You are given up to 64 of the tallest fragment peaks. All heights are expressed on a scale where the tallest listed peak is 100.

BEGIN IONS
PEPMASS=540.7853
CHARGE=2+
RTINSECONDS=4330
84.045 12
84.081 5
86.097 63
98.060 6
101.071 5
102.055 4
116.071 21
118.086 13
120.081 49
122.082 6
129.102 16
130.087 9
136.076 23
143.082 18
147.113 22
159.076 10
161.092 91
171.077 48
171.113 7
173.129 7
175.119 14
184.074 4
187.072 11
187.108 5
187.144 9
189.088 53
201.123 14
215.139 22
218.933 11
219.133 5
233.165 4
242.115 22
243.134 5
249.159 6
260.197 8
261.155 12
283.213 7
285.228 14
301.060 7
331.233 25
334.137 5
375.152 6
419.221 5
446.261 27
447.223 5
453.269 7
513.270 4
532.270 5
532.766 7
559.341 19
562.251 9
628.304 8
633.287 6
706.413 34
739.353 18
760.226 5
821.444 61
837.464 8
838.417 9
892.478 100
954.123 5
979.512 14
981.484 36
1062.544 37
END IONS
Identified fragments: {"147.113": "y1 +K", "260.197": "y2 +L", "331.233": "y3 +A", "446.261": "y4 +D", "559.341": "y5 +I", "706.413": "y6 +F", "821.444": "y7 +D", "892.478": "y8 +A", "979.512": "y9 +S", "189.088": "b2 +TS", "375.152": "b4 +AD", "129.102": "y1-H2O", "130.087": "y1-NH3", "171.077": "b2-H2O", "242.115": "b3-H2O", "161.092": "a2", "532.270": "prec-NH3++", "159.076": "int SA", "187.072": "int AD", "447.223": "int ADFI", "84.081": "immonium K-NH3", "86.097": "immonium L/I", "120.081": "immonium F"}
Rank 1: TSADFIDALK (confidence 99%)
PTMs: none
Formula: C48H77N11O17
Monoisotopic mass: 1079.5499 Da
Mass error: +5.7 ppm
Intensity explained: 62%
Cleavages seen: 9 of 9
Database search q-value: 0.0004
Order taken from the database: none

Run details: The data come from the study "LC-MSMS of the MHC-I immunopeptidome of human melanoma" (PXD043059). The sample comes from Homo sapiens. The peptides were not produced by a protease digestion step. MS/MS acquired on orbitrap.